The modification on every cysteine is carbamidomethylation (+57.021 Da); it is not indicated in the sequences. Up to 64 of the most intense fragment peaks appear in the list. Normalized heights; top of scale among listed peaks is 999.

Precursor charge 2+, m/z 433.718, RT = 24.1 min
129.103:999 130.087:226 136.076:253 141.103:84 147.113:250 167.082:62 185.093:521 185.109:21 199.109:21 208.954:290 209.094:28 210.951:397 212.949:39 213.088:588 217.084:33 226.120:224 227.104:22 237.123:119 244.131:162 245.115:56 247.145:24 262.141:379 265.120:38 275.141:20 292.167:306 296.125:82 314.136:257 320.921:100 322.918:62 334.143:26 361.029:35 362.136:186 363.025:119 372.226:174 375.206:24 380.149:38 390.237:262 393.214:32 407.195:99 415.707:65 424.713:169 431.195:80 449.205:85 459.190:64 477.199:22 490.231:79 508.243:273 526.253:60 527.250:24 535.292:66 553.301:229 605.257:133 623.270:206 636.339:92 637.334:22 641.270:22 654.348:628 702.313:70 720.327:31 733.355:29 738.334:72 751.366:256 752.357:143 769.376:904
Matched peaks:
- 147.11: y1
- 262.14: y2
- 390.24: y3
- 553.30: y4
- 654.35: y5
- 769.38: y6
- 213.09: b2
- 314.14: b3
- 477.20: b4
- 720.33: b6
- 129.10: y1-H2O
- 130.09: y1-NH3
- 244.13: y2-H2O
- 245.12: y2-NH3
- 372.23: y3-H2O
- 535.29: y4-H2O
- 636.34: y5-H2O
- 751.37: y6-H2O
- 296.13: b3-H2O
- 459.19: b4-H2O
- 702.31: b6-H2O
- 185.09: a2
- 449.21: a4
- 424.71: prec-H2O²⁺
- 217.08: internal DT
- 237.12: internal TY-CO
- 265.12: internal TY
- 292.17: internal YK
- 362.14: internal DTY-H2O
- 375.21: internal TYK-H2O
- 380.15: internal DTY
- 393.21: internal TYK
- 407.20: internal YKD
- 508.24: internal DTYK
- 136.08: Y immonium
Best candidate: PDTYKDK
Chance of being right: 0.99
PTMs: none
Cleavages seen: 6 of 6
Protein's organism: Homo sapiens
Residues the ladder does not order: none

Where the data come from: The sample is from Homo sapiens. The technique used to fragment the peptides was HCD.